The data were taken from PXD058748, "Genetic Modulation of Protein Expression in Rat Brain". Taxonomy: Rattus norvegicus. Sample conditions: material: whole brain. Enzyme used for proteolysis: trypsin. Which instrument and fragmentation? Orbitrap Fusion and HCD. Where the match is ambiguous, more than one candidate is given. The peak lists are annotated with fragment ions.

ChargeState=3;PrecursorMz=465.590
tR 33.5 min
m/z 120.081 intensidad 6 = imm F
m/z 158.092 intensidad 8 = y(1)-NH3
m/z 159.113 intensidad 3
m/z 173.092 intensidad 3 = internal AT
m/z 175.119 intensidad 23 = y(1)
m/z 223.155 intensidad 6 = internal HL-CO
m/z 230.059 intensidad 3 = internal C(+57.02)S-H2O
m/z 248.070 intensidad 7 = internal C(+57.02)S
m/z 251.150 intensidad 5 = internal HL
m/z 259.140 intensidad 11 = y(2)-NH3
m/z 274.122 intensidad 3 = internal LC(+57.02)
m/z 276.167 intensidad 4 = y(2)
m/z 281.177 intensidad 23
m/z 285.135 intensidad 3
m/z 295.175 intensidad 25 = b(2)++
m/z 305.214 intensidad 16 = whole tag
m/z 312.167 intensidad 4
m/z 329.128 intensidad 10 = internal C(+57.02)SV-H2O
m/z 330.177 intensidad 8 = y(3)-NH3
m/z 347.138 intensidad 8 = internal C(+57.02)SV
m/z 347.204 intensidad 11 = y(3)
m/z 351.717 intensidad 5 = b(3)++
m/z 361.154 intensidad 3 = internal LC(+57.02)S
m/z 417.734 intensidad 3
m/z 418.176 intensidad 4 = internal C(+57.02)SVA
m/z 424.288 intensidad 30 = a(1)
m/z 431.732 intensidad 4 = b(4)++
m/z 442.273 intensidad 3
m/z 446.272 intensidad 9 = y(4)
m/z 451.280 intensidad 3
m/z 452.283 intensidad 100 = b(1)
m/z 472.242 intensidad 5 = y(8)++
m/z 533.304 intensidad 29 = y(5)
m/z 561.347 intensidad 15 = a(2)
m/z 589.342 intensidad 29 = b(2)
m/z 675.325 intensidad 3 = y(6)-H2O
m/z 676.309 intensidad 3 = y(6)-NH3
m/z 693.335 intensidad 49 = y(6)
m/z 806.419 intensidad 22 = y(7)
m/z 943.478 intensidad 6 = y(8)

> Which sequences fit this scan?
(+304.21)-FHLC(+57.02)SVATR
Confidence in the match: 0.99
Could also be: nothing close

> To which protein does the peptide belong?
AP-2 complex subunit alpha (Ap2a1, A0A8I6A4J2), residues 565 to 573.